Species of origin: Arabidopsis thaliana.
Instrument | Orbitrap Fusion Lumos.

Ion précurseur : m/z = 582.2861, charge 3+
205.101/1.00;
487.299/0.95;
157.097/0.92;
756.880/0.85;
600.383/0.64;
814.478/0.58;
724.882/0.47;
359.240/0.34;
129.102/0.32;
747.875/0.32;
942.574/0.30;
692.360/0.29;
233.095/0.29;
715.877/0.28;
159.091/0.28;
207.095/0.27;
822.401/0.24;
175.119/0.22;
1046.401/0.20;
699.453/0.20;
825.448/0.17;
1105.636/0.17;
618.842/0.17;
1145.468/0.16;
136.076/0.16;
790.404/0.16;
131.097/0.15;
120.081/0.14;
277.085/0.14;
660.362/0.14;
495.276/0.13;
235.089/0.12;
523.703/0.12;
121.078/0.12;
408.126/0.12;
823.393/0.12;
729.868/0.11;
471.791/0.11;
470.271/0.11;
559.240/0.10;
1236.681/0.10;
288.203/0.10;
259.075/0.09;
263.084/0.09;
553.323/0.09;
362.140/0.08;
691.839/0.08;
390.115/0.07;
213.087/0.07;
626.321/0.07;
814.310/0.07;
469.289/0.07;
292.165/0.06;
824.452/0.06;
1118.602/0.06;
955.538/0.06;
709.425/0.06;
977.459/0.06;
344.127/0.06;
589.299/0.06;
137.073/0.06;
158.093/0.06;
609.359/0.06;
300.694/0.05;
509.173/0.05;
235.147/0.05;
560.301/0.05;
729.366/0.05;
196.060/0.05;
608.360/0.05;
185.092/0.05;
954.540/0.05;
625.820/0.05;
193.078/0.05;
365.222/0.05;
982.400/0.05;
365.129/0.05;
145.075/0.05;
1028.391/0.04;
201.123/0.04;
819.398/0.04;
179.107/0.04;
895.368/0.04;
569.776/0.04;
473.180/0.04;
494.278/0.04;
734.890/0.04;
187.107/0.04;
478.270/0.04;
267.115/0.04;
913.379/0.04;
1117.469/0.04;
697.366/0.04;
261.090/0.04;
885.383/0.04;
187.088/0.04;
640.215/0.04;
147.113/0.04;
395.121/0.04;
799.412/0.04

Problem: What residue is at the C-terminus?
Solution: R = arginine.

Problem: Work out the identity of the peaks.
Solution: 175.119: y1 +R, 288.203: y2 +L, 359.240: y3 +A, 487.299: y4 +Q, 600.383: y5 +I, 300.694: y5(2+), 699.453: y6 +V, 814.478: y7 +D, 942.574: y8 +K, 471.791: y8(2+), 1105.636: y9 +Y, 553.323: y9(2+), 1236.681: y10 +M, 618.842: y10(2+), 692.360: y11(2+) +M(+15.99), 756.880: y12(2+) +E, 822.401: y13(2+) +M, 233.095: b2 +TM, 362.140: b3 +E, 509.173: b4 +M(+15.99), 640.215: b5 +M, 1046.401: b8 +YKD, 523.703: b8(2+), 1145.468: b9 +V, 158.093: y1-NH3, 469.289: y4-H2O, 470.271: y4-NH3, 660.362: y11-CH4SO(2+), 724.882: y12-CH4SO(2+), 747.875: y12-H2O(2+), 790.404: y13-CH4SO(2+), 344.127: b3-H2O, 982.400: b8-CH4SO, 1028.391: b8-H2O, 205.101: a2, 1117.469: a9, 259.075: int. EM(+15.99)-H2O, 261.090: int. ME, 277.085: int. EM(+15.99), 292.165: int. YK, 390.115: int. MEM(+15.99)-H2O, 408.126: int. MEM(+15.99), 136.076: immonium Y

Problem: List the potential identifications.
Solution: TMEM(+15.99)MYKDVIQALR - firm

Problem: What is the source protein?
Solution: Phospholipase D alpha 1 (PLDALPHA1, Q38882), residues 594 to 607.

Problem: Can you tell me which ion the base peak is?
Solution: mz=205.101; ion=a2; description=the first 2 residues (TM), charge 1+, minus CO

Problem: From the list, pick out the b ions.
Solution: b2, b3, b4, b5, b8 and b9.

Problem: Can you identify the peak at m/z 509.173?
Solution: m/z 509.173 represents b4, namely the first 4 residues (TMEM), charge 1+.